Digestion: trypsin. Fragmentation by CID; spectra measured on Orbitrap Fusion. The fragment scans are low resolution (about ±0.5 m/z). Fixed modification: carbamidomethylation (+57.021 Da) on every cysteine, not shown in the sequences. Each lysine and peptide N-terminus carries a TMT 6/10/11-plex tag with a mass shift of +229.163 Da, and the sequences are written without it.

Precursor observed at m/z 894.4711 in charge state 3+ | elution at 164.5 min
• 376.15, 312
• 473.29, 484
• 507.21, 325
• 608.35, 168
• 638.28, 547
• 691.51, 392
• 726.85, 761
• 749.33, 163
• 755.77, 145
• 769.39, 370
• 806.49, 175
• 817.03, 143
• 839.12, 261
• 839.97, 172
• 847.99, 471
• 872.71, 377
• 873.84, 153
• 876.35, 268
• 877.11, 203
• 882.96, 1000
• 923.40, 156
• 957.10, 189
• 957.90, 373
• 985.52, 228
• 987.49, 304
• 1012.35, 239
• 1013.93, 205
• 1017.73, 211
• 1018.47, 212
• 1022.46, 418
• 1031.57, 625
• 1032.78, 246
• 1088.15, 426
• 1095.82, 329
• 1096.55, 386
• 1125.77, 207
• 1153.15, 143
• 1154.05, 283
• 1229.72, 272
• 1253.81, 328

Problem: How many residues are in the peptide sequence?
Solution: It has 19 residues.

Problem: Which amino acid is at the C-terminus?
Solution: Lysine [K].

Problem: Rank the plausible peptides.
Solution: IAVIEQELQQANQSMMMMK - very strong

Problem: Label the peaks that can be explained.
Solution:
376.15 y1
507.21 y2
608.35 b4-H2O
638.28 y3
691.51 b10 2+
726.85 b11 2+
769.39 y4
839.12 b13-H2O 2+
847.99 b13 2+
957.10 b15 2+
987.49 y6
1012.35 b7
1022.46 b16 2+
1088.15 b17 2+
1125.77 b8 or y17-H2O 2+
1154.05 b18 2+
1229.72 y8
1253.81 b9